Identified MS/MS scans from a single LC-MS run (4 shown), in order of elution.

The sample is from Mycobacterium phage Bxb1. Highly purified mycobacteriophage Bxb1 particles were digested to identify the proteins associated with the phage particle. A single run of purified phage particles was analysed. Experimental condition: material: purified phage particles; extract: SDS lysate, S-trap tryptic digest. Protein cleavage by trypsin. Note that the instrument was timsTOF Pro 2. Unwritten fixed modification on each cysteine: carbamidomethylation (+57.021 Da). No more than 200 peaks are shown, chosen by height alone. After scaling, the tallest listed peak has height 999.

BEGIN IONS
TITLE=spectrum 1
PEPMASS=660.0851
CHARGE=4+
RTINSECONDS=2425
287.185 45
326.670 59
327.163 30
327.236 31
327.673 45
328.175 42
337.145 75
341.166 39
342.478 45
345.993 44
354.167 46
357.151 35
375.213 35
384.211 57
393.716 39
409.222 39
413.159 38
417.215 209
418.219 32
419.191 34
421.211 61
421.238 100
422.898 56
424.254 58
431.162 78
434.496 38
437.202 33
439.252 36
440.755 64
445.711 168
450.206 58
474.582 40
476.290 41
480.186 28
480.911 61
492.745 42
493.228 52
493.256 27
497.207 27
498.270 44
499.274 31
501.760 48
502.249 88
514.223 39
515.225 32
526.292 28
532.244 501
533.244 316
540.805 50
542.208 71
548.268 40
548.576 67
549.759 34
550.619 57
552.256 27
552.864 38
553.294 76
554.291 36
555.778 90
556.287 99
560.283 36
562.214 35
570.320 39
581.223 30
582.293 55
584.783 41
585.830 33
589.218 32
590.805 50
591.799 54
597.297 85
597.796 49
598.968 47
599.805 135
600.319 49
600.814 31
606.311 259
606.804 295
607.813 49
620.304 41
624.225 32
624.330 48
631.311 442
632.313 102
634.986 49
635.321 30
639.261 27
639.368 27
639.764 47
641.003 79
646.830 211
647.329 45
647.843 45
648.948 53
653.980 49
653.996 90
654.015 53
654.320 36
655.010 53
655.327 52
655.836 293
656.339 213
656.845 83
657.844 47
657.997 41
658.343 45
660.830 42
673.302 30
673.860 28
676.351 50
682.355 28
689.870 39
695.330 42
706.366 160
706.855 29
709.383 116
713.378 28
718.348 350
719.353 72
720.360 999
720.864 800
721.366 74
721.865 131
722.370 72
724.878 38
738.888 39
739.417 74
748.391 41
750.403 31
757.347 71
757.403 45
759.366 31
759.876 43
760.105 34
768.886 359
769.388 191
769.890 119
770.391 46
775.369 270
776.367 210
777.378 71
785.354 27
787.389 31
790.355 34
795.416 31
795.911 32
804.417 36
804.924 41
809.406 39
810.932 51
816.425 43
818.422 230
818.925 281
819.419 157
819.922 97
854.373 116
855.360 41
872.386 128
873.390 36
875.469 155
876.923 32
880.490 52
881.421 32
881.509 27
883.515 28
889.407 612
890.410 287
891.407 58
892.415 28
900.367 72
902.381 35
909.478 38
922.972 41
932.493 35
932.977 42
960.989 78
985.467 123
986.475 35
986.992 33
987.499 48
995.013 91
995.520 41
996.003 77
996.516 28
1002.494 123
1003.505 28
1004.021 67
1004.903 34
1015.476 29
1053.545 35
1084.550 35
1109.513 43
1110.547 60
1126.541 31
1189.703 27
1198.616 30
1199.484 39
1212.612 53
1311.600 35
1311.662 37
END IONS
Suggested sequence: KWTHTLLDDTVEPVLNGSVDANGR
Estimated confidence: 99%
Molecular formula: C114H181N33O39 | Precursor mass error: -3.1 ppm
What each peak is: a2 = 287.19, b6-H2O++ = 375.21, b6++ = 384.21, y4 = 417.22, y4 M+1 = 418.22, internal-PVLN = 424.25, internal-EPVL = 439.25, b7++ = 440.76, y10-H2O++ = 492.75, y10-NH3++ = 493.23, b8++ = 498.27, y10++ = 501.76, y5 = 532.24, y5 M+1 = 533.24, b4 = 553.29, b9++ = 555.78, y12-H2O++ = 590.81, b10-H2O++ = 597.30, b10-H2O++ M+1 = 597.80, y12++ = 599.81, b10++ = 606.31, y6 = 631.31, y6 M+1 = 632.31, b11-H2O++ = 646.83, b11-H2O++ M+1 = 647.33, y13-H2O++ = 655.33, b11++ = 655.84, b11++ M+1 = 656.34, b11++ M+2 = 656.85, y7 = 718.35, y7 M+1 = 719.35, b12++ = 720.36, b12++ M+1 = 720.86, b12++ M+2 = 721.37, b6-NH3 = 750.40, y8-H2O = 757.35, b13-H2O++ = 759.88, b13++ = 768.89, b13++ M+1 = 769.39, b13++ M+2 = 769.89, b13++ M+3 = 770.39, y8 = 775.37, y8 M+1 = 776.37, b14-H2O++ = 809.41, b14++ = 818.42, b14++ M+1 = 818.93, b14++ M+2 = 819.42, b14++ M+3 = 819.92, y9-NH3 = 872.39, y9-NH3 M+1 = 873.39, b7 = 880.49, y9 = 889.41, y9 M+1 = 890.41, y9 M+2 = 891.41, y9 M+3 = 892.42, b16-H2O++ = 922.97, y10-NH3 = 985.47, y10-NH3 M+1 = 986.48, b18-H2O++ = 995.01, b18-H2O++ M+1 = 995.52, y10 = 1002.49, y10 M+1 = 1003.51, b18++ = 1004.02, b19++ = 1053.55, y11-NH3 = 1084.55, b9 = 1110.55, y12 = 1198.62

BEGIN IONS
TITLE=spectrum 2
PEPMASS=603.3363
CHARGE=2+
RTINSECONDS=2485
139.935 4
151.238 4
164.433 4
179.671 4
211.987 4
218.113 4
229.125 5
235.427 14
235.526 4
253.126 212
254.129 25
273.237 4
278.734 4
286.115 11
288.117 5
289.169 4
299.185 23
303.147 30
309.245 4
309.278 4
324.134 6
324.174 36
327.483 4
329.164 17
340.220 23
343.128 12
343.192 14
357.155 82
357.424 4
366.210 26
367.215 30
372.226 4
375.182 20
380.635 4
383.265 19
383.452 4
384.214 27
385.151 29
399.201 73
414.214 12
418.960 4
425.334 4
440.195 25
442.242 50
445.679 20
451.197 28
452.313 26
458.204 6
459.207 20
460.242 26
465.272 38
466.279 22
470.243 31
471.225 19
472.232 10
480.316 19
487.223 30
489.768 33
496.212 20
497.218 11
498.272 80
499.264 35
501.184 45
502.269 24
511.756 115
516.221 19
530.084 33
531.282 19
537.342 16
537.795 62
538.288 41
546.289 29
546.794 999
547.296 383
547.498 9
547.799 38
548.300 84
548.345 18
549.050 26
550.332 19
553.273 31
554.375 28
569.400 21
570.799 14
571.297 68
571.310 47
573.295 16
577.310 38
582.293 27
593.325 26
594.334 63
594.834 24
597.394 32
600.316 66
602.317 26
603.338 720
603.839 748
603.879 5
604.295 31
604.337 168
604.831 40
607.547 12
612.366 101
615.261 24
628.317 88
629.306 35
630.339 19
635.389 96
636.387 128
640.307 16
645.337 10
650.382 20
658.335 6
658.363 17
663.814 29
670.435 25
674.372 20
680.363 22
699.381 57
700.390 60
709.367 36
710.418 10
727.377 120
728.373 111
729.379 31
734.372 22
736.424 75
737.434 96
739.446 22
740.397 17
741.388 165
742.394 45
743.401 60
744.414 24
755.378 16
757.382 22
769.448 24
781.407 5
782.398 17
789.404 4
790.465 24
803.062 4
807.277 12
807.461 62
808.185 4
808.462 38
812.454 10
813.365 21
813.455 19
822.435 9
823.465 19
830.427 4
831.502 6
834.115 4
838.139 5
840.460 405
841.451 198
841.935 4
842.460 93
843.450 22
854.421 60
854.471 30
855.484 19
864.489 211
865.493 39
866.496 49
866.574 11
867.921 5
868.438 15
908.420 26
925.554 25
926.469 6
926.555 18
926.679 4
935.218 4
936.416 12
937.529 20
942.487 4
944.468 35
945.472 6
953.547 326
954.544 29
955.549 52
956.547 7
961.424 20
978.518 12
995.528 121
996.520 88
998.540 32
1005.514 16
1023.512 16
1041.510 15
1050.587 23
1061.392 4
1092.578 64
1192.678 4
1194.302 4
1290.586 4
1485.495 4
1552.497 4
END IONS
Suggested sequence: IPMGATGIVIPH
Estimated confidence: 99%
Molecular formula: C55H92N14O14S | Precursor mass error: -4.8 ppm | Cleavage: one end was not made by the enzyme
What each peak is: y2 = 253.13, y2 M+1 = 254.13, b3-H2O = 324.17, internal-PMGA = 357.16, y3 = 366.21, internal-GIVI = 383.27, b4 = 399.20, a5 = 442.24, internal-PMGAT = 458.20, y4 = 465.27, y4 M+1 = 466.28, b5 = 470.24, y10++ = 498.27, y11-H2O++ = 537.80, y11++ = 546.79, y11++ M+1 = 547.30, y11++ M+2 = 547.80, b6-H2O = 553.27, b6 = 571.30, parent-H2O++ = 594.33, parent-H2O++ M+1 = 594.83, a7 = 600.32, parent++ = 603.34, parent++ M+1 = 603.84, parent++ M+2 = 604.34, b7 = 628.32, y6 = 635.39, y7 = 736.42, b8 = 741.39, b8 M+1 = 742.39, y8 = 807.46, y8 M+1 = 808.46, b9-H2O = 822.44, b9 = 840.46, y9 = 864.49, y9 M+1 = 865.49, a10 = 925.55, a10 M+1 = 926.56, b10 = 953.55, b10 M+1 = 954.54, y10 = 995.53, b11 = 1050.59, y11 = 1092.58

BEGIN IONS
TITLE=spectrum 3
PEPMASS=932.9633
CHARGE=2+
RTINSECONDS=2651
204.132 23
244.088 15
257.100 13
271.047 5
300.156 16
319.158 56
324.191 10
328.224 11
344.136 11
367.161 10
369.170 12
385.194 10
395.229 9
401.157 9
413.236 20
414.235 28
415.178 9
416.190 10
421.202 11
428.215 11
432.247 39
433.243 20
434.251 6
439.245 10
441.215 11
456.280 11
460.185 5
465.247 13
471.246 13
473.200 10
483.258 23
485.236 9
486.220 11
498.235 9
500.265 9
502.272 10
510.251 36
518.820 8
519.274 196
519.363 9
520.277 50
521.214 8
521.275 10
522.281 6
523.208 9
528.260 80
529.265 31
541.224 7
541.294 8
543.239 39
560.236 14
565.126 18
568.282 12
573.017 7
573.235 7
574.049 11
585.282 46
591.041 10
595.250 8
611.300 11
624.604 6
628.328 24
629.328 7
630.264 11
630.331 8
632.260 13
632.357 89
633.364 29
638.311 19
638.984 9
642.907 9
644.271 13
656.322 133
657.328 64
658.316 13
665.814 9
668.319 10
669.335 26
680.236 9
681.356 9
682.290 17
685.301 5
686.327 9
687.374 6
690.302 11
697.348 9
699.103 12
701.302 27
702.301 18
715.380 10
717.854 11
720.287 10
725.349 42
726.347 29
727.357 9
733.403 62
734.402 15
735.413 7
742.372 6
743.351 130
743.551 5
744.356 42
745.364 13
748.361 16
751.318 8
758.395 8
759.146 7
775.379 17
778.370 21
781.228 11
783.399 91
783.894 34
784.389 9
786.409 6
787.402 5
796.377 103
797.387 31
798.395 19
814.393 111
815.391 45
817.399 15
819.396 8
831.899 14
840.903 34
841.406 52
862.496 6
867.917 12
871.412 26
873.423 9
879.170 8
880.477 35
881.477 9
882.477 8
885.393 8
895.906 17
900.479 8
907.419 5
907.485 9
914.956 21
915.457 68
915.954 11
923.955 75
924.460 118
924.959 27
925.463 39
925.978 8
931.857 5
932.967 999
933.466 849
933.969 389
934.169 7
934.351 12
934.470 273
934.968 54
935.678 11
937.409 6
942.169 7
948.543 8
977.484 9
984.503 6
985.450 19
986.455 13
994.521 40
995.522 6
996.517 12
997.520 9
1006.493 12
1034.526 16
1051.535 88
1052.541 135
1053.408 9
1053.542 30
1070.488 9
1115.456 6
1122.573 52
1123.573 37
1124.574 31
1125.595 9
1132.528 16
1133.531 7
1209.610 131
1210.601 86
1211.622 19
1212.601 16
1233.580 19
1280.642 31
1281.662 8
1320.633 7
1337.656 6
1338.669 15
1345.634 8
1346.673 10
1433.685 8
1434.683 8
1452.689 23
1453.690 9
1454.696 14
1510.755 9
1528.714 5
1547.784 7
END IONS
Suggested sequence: ALDLDGASAGNFTLSLDGK
Estimated confidence: 99%
Molecular formula: C80H129N21O30 | Precursor mass error: -5.0 ppm | Cleavage: one end was not made by the enzyme
What each peak is: y2 = 204.13, b3 = 300.16, y3 = 319.16, b4-H2O = 395.23, b4 = 413.24, y4-H2O = 414.24, y4 = 432.25, a5 = 500.27, b5-H2O = 510.25, y5 = 519.27, y5 M+1 = 520.28, y5 M+2 = 521.28, y5 M+3 = 522.28, b5 = 528.26, b5 M+1 = 529.27, b6 = 585.28, a7 = 628.33, a7 M+1 = 629.33, y6 = 632.36, y6 M+1 = 633.36, b7-H2O = 638.31, b7 = 656.32, b7 M+1 = 657.33, y14++ = 669.34, y15-H2O++ = 717.85, b8-H2O = 725.35, b8-H2O M+1 = 726.35, b8-H2O M+2 = 727.36, y7 = 733.40, y7 M+1 = 734.40, b8 = 743.35, b8 M+1 = 744.36, b8 M+2 = 745.36, y16++ = 783.40, y16++ M+1 = 783.89, y16++ M+2 = 784.39, b9-H2O = 796.38, b9-H2O M+1 = 797.39, b9-H2O M+2 = 798.40, b9 = 814.39, b9 M+1 = 815.39, y17-H2O++ = 831.90, y17++ = 840.90, y17++ M+1 = 841.41, b10 = 871.41, y8 = 880.48, y8 M+1 = 881.48, y8 M+2 = 882.48, parent-H2O++ = 923.96, parent-NH3++ = 924.46, parent-NH3++ M+1 = 924.96, parent-NH3++ M+2 = 925.46, parent++ = 932.97, parent++ M+1 = 933.47, parent++ M+2 = 933.97, parent++ M+3 = 934.47, y9-NH3 = 977.48, b11 = 985.45, b11 M+1 = 986.46, y9 = 994.52, y9 M+1 = 995.52, y10-NH3 = 1034.53, y10 = 1051.54, y11 = 1122.57, y11 M+1 = 1123.57, y11 M+2 = 1124.57, b12 = 1132.53, b12 M+1 = 1133.53, y12 = 1209.61, b13 = 1233.58, y13 = 1280.64, y14-NH3 = 1320.63, y14 = 1337.66, b14 = 1346.67, b15 = 1433.69, y15-H2O = 1434.68, y15 = 1452.69, y15 M+1 = 1453.69, y15 M+2 = 1454.70, y16-H2O = 1547.78

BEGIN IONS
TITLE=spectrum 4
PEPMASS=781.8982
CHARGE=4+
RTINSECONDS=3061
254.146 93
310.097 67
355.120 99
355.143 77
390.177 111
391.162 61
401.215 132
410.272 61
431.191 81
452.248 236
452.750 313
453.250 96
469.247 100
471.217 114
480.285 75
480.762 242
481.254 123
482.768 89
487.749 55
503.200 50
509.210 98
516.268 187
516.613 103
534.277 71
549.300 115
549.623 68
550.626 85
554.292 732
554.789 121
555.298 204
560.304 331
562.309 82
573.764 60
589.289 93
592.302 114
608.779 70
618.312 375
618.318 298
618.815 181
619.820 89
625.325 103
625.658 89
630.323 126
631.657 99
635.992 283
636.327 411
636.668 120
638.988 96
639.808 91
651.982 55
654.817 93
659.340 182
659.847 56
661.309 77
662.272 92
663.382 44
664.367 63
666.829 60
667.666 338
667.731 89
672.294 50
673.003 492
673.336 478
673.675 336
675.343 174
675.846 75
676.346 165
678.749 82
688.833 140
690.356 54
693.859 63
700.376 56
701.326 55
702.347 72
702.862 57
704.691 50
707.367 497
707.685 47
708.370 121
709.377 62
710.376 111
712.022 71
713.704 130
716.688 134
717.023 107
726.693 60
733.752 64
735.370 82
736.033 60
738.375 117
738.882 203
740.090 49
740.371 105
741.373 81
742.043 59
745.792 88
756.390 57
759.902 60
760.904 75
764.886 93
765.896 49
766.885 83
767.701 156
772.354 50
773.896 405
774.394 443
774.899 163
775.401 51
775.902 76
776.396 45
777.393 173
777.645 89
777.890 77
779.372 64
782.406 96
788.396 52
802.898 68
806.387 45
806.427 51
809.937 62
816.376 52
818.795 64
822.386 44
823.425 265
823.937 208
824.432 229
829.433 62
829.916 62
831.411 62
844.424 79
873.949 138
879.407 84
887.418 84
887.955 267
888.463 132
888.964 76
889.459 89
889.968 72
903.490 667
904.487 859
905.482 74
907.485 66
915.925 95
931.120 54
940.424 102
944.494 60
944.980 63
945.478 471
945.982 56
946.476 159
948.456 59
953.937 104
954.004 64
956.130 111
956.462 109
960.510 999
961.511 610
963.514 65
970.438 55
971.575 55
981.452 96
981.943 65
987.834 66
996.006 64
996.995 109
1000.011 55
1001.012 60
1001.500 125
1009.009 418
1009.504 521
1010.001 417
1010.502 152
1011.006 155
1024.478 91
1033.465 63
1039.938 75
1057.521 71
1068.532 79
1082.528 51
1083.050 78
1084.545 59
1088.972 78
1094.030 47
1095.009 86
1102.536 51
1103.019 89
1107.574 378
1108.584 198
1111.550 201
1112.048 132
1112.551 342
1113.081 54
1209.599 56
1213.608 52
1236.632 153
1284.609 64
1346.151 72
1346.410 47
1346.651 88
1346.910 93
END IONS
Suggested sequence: LKPAFDGLKESMSAAVENQFGPVFDQLGK via the M+1 peak
Estimated confidence: 85%
Next best: something else (prob. 15%)
Molecular formula: C141H219N35O43S
What each peak is: internal-GPV = 254.15, internal-NQF = 390.18, internal-FDQ = 391.16, internal-FGPV = 401.22, b4 = 410.27, internal-PAFD = 431.19, y8++ = 452.25, y8++ M+1 = 452.75, y8++ M+2 = 453.25, internal-VENQ = 471.22, y9++ = 480.76, b15+++ = 516.27, b16+++ = 549.30, y10++ = 554.29, y10++ M+1 = 554.79, y5 = 560.30, b17+++ = 592.30, y11++ = 618.32, y11++ M+1 = 618.82, b18+++ = 630.32, b12++ = 659.34, b12++ M+1 = 659.85, y12-NH3++ = 666.83, b19+++ = 673.00, b19+++ M+1 = 673.34, b19+++ M+2 = 673.68, y12++ = 675.34, y12++ M+1 = 675.85, y6-NH3 = 690.36, b13-H2O++ = 693.86, b13++ = 702.86, y6 = 707.37, y6 M+1 = 708.37, y6 M+2 = 709.38, b14++ = 738.38, b14++ M+1 = 738.88, b15-H2O++ = 764.89, b15++ = 773.90, b15++ M+1 = 774.39, b15++ M+2 = 774.90, b15++ M+3 = 775.40, parent-NH3++++ = 777.39, parent-NH3++++ M+1 = 777.65, parent-NH3++++ M+2 = 777.89, y7 = 806.43, b16++ = 823.43, b17++ = 887.96, b17++ M+1 = 888.46, b17++ M+2 = 888.96, b17++ M+3 = 889.46, y8 = 903.49, y8 M+1 = 904.49, b18++ = 944.98, b18++ M+1 = 945.48, b18++ M+2 = 945.98, y9 = 960.51, y9 M+1 = 961.51, b19-H2O++ = 1000.01, b19++ = 1009.01, b19++ M+1 = 1009.50, b19++ M+2 = 1010.00, b19++ M+3 = 1010.50, b20++ = 1082.53, b21-NH3++ = 1102.54, y10 = 1107.57, y10 M+1 = 1108.58